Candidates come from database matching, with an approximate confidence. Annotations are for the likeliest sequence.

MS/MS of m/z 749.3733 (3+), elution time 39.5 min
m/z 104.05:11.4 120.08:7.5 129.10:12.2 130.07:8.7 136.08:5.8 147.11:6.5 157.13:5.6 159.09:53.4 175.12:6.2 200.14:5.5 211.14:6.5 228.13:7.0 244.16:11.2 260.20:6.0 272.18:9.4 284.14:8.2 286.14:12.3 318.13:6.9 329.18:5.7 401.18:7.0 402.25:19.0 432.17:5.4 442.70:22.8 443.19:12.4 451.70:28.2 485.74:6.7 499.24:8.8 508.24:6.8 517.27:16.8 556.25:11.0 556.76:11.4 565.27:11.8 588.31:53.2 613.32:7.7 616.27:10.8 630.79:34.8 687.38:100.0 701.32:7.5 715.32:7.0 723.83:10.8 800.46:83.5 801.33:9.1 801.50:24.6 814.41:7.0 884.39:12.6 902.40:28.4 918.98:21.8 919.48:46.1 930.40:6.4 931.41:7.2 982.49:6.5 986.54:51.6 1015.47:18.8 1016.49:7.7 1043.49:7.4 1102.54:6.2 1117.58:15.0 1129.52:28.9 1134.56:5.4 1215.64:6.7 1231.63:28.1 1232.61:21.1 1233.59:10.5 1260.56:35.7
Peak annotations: y6 at 687.38, y7 at 800.46, imm W at 159.09, y5 at 588.31, y8 at 986.54, b11 at 1260.56, b11(2+) at 630.79, b10 at 1129.52, b8 at 902.40, b8(2+) at 451.70, y10 at 1231.63, b8-H2O(2+) at 442.70, y3 at 402.25, b9 at 1015.47, y4 at 517.27, y9 at 1117.58, b8-H2O at 884.39, b8-NH3(2+) at 443.19, VAD internal at 286.14, b10(2+) at 565.27, imm M at 104.05, b5 at 616.27, b12(2+) at 723.83, b9-H2O(2+) at 499.24, LN internal at 228.13, b3 at 401.18, MW internal at 318.13, b9(2+) at 508.24, y1 at 175.12, NTL internal at 329.18, LN-CO internal at 200.14, NMW internal at 432.17
Possible identities: {"RDESQANTLNMWIVADNLR": "99%"}
PTMs: none
Formula: C94H152N30O32S
Mass error: +3.2 ppm
Bond coverage: 12 of 18
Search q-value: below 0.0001
Precursor neutral mass: 2245.098 Da
Order taken from the database: R1-E3, S4-Q5, A6-T8, N17-L18

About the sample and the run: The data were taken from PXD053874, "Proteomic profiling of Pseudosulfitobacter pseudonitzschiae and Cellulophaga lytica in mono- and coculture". Species listed for the study: Cellulophaga lytica and Pseudosulfitobacter pseudonitzschiae. Recorded for this sample: material: cells from agar colonies; medium: RMAR agar (1.2% agar). Peptides were produced with trypsin as the protease. Acquired on Orbitrap Exploris 480 with HCD.